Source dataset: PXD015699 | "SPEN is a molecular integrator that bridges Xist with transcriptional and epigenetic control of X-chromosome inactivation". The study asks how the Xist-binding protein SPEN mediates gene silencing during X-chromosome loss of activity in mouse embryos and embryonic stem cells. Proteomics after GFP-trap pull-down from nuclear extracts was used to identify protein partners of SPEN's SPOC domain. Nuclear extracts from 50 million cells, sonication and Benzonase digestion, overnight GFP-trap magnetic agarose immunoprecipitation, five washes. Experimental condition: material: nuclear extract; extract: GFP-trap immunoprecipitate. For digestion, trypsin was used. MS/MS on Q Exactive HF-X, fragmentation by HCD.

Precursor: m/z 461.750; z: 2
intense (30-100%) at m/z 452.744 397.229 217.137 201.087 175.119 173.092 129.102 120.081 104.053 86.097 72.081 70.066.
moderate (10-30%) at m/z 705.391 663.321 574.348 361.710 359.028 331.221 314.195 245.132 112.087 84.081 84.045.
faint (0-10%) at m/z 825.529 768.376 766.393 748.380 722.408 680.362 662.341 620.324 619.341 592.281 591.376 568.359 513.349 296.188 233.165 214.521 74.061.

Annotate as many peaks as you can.
84.045 imm(E-H2O); 86.097 imm(L/I); 104.053 imm(M); 112.087 imm(R-NH3); 120.081 imm(F); 173.092 a2; 175.119 y1; 201.087 b2; 296.188 y4^2; 314.195 y2-NH3; 331.221 y2; 361.710 y5^2; 397.229 y6^2; 452.744 parent-H2O^2; 574.348 y4-NH3; 591.376 y4; 592.281 b5; 705.391 y5-NH3; 722.408 y5; 748.380 b6

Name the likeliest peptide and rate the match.
EAMFLRR, 98%